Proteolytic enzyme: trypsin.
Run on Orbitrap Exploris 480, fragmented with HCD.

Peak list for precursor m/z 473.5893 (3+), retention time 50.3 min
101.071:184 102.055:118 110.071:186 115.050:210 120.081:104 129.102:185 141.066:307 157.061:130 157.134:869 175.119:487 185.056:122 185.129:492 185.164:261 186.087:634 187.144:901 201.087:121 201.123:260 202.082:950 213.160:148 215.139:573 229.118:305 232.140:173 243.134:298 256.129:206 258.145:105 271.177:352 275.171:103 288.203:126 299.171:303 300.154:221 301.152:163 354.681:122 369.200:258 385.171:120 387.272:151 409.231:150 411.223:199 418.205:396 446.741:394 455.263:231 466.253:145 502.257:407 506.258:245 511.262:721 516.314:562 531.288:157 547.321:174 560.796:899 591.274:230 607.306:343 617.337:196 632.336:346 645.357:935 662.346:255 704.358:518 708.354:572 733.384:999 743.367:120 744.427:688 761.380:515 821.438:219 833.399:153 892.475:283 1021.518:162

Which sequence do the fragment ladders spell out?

Precursor m/z 473.5893, charge 3+, neutral mass 1417.746 Da.

Beginning at water plus a proton (19.018), read the y ions from the C-terminus:
y1 175.119: +156.101 = R
y2 232.140: +57.021 = G
y3 369.200: +137.060 = H
y4 506.258: +137.058 = H
y5 607.306: +101.048 = T
y6 708.354: +101.048 = T
y7 821.438: +113.084 = L/I
y8 892.475: +71.037 = A
y9 1021.518: +129.043 = E
Final y -> MH+: 397.24 = residues left unassigned

Beginning at a proton (1.007), read the b ions from the N-terminus:
b(n) 115.050: +114.043 = tentatively N, or G + G
b(n) 186.087: +71.037 = A
b(n) 299.171: +113.084 = L/I

Between the cleavages of b 299.171 and y 1021.518, by the precursor mass: 99.07 = V

Sequence with mass gaps: [114.043 Da]ALVEALTTHHGR. Any L could be I.

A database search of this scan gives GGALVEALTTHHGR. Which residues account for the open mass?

GG accounts for the 114.043 gap (calc. 114.043).
Peptide mass: 1417.743 Da (calculated).

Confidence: near certain, 99%
Matched peaks: {"y1": 175.119, "y2": 232.140, "y3": 369.200, "y4": 506.258, "y5": 607.306, "y6": 708.354, "y6^2+": 354.681, "y7": 821.438, "y7^2+": 411.223, "y8": 892.475, "y8^2+": 446.741, "y9": 1021.518, "y9^2+": 511.262, "y10^2+": 560.796, "y11^2+": 617.337, "b2": 115.050, "b3": 186.087, "b4": 299.171, "y9-H2O^2+": 502.257, "a4": 271.177, "int. VEA": 300.154, "imm(E)": 102.055, "imm(H)": 110.071}